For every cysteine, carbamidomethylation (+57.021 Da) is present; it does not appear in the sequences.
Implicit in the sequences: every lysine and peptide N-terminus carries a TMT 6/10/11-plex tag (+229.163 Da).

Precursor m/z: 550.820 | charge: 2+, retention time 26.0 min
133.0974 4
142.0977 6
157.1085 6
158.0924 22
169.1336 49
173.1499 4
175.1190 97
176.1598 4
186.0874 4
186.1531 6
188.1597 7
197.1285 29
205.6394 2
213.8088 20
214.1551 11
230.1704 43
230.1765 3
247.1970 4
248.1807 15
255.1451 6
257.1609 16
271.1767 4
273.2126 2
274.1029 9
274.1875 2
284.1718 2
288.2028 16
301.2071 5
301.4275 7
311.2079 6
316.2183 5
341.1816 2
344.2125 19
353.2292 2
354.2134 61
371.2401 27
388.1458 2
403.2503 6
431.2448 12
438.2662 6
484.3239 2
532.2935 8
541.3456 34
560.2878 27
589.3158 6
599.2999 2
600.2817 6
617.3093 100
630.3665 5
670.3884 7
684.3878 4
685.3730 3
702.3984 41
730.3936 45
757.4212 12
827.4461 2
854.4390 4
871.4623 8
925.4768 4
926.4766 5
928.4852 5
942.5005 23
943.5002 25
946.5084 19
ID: NSEGIPVR
Conf.: high, 99%
Share of listed intensity explained: 74%
Bond coverage: 7 of 7
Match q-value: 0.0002
Source protein: Elongator complex protein 1 (Elp1, Q7TT37)
Location: 596-603
Peak labels: 157.11 y1-H2O, 158.09 y1-NH3, 169.13 int. PV-CO, 175.12 y1, 197.13 int. PV, 230.17 tag ion, 257.16 y2-NH3, 271.18 y5 2+, 274.10 int. SEG, 274.19 y2, 316.22 a1, 344.21 b1, 353.23 y3-H2O, 354.21 y3-NH3, 371.24 y3, 403.25 a2, 431.24 b2, 484.32 y4, 532.29 a3, 541.35 y5, 560.29 b3, 589.32 a4, 599.30 b4-H2O, 600.28 b4-NH3, 617.31 b4, 670.39 y6, 702.40 a5, 730.39 b5, 757.42 y7, 827.45 b6

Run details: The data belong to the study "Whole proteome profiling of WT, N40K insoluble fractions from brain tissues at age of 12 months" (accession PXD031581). The sample originates from Mus musculus. Experimental condition: run type: fraction series; material: hippocampus; time: 12 months of age; extract: RIPA-insoluble fraction (8 M urea, 2% SDS); tmt mix: wild type and N40K transgenic; fraction: 25. Protease used: trypsin. Mass spectrometer: Q Exactive HF. Fragmentation method: HCD.